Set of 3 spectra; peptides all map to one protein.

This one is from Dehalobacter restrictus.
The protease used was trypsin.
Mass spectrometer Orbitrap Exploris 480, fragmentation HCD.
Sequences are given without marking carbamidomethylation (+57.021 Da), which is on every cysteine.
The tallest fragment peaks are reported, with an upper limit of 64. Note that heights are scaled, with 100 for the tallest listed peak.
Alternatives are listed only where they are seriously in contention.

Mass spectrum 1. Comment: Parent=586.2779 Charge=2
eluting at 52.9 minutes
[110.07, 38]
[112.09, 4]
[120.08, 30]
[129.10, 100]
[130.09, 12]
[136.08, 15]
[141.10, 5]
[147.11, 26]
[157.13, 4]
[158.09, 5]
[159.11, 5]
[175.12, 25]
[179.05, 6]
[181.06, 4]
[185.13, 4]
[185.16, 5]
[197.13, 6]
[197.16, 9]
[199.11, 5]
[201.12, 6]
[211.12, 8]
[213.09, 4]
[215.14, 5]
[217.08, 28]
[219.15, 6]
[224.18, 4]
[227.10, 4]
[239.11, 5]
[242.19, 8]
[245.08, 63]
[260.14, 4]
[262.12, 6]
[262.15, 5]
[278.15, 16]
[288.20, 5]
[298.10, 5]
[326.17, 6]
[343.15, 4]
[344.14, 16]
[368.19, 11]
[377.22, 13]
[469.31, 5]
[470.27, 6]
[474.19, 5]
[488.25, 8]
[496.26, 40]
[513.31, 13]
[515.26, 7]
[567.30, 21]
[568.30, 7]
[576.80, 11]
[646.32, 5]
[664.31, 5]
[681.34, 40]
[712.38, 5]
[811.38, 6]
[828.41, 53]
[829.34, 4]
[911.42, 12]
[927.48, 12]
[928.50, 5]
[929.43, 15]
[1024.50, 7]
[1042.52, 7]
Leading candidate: DEVFNAPHSR (0.99)
Explained peaks: immonium H at 110.07, immonium R-NH3 at 112.09, immonium F at 120.08, y1-NH3 at 158.09, y1 at 175.12, a2 at 217.08, b2 at 245.08, internal FN at 262.12, y2 at 262.15, b3 at 344.14, y4 at 496.26, y5 at 567.30, y6-NH3 at 664.31, y6 at 681.34, y7-NH3 at 811.38, y7 at 828.41, y8 at 927.48

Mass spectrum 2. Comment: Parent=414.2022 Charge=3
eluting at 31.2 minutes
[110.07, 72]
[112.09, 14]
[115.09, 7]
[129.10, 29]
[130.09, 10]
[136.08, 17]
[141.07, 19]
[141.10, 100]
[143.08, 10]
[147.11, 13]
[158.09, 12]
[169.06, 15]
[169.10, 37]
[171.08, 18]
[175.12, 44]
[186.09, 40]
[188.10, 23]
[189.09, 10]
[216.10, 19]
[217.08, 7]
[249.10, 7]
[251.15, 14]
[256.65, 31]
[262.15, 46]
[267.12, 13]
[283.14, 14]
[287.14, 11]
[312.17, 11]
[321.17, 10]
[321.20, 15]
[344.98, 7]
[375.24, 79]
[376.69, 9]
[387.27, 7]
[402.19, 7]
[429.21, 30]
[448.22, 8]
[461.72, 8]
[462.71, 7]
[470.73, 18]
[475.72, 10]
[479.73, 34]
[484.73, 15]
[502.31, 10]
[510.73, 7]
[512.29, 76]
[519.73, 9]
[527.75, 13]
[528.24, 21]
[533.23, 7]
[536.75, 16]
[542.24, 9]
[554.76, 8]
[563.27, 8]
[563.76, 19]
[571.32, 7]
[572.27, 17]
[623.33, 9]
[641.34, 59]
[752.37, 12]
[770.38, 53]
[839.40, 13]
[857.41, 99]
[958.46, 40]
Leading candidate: PANTSEEHLSR (0.99)
Explained peaks: immonium H at 110.07, immonium R-NH3 at 112.09, a2 at 141.10, y1-NH3 at 158.09, b2 at 169.10, internal TS-H2O at 171.08, y1 at 175.12, internal AN at 186.09, internal NT-CO at 188.10, internal TS at 189.09, internal NT at 216.10, internal SE at 217.08, internal HL at 251.15, y4²⁺ at 256.65, y2 at 262.15, b3 at 283.14, internal ANT at 287.14, y5-H2O²⁺ at 312.17, y5²⁺ at 321.17, y3 at 375.24, y6-H2O²⁺ at 376.69, y7²⁺ at 429.21, y8-H2O²⁺ at 470.73, y8²⁺ at 479.73, y4 at 512.29, y9-H2O²⁺ at 527.75, y9-NH3²⁺ at 528.24, y9²⁺ at 536.75, y10-H2O²⁺ at 563.27, y10-NH3²⁺ at 563.76, y10²⁺ at 572.27, y5-H2O at 623.33, y5 at 641.34, y6-H2O at 752.37, y6 at 770.38, y7-H2O at 839.40, y7 at 857.41, y8 at 958.46

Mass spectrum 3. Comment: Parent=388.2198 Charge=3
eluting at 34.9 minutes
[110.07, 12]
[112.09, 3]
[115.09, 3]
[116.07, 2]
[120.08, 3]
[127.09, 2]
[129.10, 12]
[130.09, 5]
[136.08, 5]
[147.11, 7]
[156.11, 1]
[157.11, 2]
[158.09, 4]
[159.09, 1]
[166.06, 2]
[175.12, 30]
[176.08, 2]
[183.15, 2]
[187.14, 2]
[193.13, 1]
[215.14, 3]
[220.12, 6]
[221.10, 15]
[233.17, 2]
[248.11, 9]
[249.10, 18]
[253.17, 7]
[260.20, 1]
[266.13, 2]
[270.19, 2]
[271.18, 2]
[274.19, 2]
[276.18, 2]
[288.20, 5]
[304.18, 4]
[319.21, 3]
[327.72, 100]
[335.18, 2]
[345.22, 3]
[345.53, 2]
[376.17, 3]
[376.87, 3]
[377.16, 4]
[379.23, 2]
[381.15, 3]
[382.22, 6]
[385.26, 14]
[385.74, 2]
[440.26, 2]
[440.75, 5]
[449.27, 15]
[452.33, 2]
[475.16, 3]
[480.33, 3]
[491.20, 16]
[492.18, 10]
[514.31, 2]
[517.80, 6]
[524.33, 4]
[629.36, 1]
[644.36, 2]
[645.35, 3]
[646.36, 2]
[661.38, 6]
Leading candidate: QHQDIRPLR (0.99)
Explained peaks: immonium H at 110.07, immonium R-NH3 at 112.09, y1-H2O at 157.11, y1-NH3 at 158.09, y1 at 175.12, y3²⁺ at 193.13, b2-H2O at 248.11, b2-NH3 at 249.10, b2 at 266.13, y2-H2O at 270.19, y4²⁺ at 271.18, y2 at 288.20, y5-NH3²⁺ at 319.21, y5²⁺ at 327.72, y8³⁺ at 345.53, b3-H2O at 376.17, b3-NH3 at 377.16, internal HQD at 381.15, p-H2O³⁺ at 382.22, y3 at 385.26, y7-H2O²⁺ at 440.26, y7-NH3²⁺ at 440.75, y7²⁺ at 449.27, internal IRPL at 480.33, b4-H2O at 491.20, b4-NH3 at 492.18, y8²⁺ at 517.80, y4-NH3 at 524.33

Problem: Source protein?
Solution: Homoserine O-acetyltransferase (metA, A0A857DKD8).

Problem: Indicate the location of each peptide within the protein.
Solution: QHQDIRPLR (29-37), PANTSEEHLSR (77-87), DEVFNAPHSR (186-195).

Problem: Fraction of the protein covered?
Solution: Covered: 30 of 310 residues = 10%.